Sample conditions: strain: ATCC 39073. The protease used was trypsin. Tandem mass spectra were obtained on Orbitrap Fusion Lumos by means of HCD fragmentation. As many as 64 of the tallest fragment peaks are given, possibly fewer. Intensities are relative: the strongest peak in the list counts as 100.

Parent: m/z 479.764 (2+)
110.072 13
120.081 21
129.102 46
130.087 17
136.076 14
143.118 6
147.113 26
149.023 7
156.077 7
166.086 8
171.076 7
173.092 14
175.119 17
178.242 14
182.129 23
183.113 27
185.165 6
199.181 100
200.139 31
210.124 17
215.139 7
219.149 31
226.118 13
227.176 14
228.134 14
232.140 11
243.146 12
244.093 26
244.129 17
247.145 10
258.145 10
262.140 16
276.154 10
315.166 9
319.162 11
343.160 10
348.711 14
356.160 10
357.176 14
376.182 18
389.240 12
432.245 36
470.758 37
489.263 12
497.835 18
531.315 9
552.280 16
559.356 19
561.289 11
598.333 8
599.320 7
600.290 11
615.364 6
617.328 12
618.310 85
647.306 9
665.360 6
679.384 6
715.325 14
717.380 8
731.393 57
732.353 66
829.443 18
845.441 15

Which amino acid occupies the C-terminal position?
Lysine (K)

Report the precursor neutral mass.
957.513 Da, calculated as (m/z − 1.00728) × 2.

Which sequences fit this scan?
QVIGGDLEK (confidence 99%)

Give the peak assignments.
y6 (618.310) | y7 (731.393) | y1-H2O (129.102) | precursor-H2O(2+) (470.758) | a2 (200.139) | y1 (147.113) | y1-NH3 (130.087) | b2-H2O (210.124) | b6-H2O (552.280) | b2 (228.134) | y3 (389.240) | y5 (561.289) | int(IGGD) (343.160) | y2-H2O (258.145) | y2 (276.154) | b7-H2O (665.360)

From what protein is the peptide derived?
Precorrin-6Y C5,15-methyltransferase (Decarboxylating) (Moth_1089, Q2RJI6), residues 53 to 61 (not unique: other genes encoding it, 1).

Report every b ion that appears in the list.
b2.

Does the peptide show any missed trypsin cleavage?
No.